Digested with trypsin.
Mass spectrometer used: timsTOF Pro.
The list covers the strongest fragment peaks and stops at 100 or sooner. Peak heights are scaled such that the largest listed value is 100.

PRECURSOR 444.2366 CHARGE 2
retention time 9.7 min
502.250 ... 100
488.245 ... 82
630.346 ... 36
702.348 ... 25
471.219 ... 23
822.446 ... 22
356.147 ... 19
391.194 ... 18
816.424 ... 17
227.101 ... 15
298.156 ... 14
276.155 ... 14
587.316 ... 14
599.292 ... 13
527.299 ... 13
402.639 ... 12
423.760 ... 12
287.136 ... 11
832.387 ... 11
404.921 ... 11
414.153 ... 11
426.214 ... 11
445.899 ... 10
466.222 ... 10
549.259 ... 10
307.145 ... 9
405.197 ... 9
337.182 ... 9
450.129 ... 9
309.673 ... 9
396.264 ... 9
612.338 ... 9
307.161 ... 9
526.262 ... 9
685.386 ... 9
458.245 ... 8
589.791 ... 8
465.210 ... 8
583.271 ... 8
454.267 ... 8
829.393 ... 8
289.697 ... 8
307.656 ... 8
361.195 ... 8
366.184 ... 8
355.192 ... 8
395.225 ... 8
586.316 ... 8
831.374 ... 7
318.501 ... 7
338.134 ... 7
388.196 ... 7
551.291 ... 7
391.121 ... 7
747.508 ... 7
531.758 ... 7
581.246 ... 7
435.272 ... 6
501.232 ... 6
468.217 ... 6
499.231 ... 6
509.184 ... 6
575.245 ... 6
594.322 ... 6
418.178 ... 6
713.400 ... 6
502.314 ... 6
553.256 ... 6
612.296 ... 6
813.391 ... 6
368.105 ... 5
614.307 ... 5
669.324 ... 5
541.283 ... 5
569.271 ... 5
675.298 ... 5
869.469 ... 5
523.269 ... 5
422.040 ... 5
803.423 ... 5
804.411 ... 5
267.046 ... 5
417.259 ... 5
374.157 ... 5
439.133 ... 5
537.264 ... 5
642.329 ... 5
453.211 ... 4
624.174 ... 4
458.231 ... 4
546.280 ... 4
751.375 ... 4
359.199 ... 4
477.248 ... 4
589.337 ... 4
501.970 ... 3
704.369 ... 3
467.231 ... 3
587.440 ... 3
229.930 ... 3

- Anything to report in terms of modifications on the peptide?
  No, there is none to report.

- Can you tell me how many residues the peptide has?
  7 residues.

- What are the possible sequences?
  AWKPEEK [almost certain]

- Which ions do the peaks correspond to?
    276.16 y2
  307.16 y5-NH3 2+
  405.20 y3
  502.25 y4
  612.34 y5-H2O
  630.35 y5
  816.42 y6